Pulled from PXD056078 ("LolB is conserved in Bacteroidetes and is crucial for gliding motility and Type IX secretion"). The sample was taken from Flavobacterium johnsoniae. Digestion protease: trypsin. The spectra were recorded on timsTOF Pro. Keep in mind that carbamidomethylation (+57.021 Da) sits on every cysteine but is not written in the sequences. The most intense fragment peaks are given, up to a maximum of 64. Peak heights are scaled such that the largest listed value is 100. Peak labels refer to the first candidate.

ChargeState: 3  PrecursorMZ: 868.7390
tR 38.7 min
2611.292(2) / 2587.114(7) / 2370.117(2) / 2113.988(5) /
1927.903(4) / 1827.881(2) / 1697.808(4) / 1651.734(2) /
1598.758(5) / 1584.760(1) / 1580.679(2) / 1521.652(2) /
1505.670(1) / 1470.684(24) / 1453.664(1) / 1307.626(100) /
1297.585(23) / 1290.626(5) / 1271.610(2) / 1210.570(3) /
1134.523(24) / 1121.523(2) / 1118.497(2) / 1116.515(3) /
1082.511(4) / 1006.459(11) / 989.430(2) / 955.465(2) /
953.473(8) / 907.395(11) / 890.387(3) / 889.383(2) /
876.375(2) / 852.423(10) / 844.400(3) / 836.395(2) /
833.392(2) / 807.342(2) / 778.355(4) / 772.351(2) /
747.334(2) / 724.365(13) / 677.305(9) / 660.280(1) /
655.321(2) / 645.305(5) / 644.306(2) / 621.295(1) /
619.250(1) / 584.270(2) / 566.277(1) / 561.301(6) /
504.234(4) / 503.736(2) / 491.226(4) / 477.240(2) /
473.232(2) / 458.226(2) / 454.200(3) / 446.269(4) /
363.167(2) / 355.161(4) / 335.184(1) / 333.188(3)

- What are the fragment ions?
  y3 at 333.188; y4 at 446.269; y5 at 561.301; y6 at 724.365; y7 at 852.423; y8 at 953.473; y8²⁺ at 477.240; y9 at 1082.511; y10 at 1210.570; y11 at 1307.626; y12 at 1470.684; y13 at 1598.758; y14 at 1697.808; y16 at 1927.903; y17 at 2113.988; y18²⁺ at 1121.523; y19 at 2370.117; b3 at 363.167; b4 at 491.226; b5 at 677.305; b6 at 778.355; b7 at 907.395; b8 at 1006.459; b9 at 1134.523; b10 at 1297.585; b13 at 1651.734; y11-H2O²⁺ at 645.305; y12-NH3 at 1453.664; b5-NH3 at 660.280; b7-H2O at 889.383; b8-NH3 at 989.430; b9-H2O at 1116.515; b12-NH3 at 1505.670; int. PQE at 355.161; int. TEVQ at 458.226; int. PQETQ at 584.270; int. PQETQY at 747.334

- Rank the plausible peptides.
  #1 YAQQWTEVQYPQETQYDLTGR (prob. 99%)

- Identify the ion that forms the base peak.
  The identity of the m/z 1307.626 peak is y11: the last 11 residues (PQETQYDLTGR), charge 1+.

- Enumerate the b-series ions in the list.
  b3, b4, b5, b6, b7, b8, b9, b10 and b13.

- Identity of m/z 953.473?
  m/z 953.473 is labelled y8, which refers to the last 8 residues (TQYDLTGR), charge 1+.